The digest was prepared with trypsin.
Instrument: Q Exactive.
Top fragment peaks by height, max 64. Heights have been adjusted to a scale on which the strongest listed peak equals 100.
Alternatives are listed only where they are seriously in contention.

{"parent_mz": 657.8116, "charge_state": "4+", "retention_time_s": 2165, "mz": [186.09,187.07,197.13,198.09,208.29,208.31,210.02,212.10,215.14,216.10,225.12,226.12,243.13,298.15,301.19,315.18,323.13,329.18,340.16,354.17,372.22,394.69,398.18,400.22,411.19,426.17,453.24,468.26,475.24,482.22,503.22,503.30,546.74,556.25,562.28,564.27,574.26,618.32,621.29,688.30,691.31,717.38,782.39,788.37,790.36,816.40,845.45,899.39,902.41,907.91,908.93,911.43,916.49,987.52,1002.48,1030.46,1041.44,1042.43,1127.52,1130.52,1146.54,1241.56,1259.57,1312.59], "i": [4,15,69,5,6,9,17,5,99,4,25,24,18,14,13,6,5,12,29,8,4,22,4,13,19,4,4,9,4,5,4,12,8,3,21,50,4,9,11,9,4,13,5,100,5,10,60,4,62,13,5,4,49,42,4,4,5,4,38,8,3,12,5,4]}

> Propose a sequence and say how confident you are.
#1 EIEGAWKPNQYANPQNPESHYR (almost certain, 99%)

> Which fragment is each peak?
186.09 int AN, 187.07 int EG, 212.10 int PN, 215.14 a2, 225.12 b2-18, 226.12 int PQ, 243.13 b2, 315.18 int WK, 340.16 int PNQ, 354.17 b3-18, 394.69 y6^2+, 411.19 b4-18, 468.26 int KPNQ, 475.24 y3, 482.22 b5-18, 503.22 int PNQY, 562.28 y4, 564.27 y9^2+, 574.26 int PNQYA, 621.29 y10^2+, 688.30 int PNQYAN, 691.31 y5, 788.37 y6, 899.39 y15-17^2+, 902.41 y7, 907.91 y15^2+, 1030.46 y8, 1127.52 y9, 1241.56 y10, 1312.59 y11
Probable co-eluting peptide: ASGLAAGAVDAGISR/2 at m/z 658.35, with 216.10 b3, 329.18 b4, 400.22 b5, 503.30 y5, 618.32 y6, 845.45 y9, 916.49 y10, 987.52 y11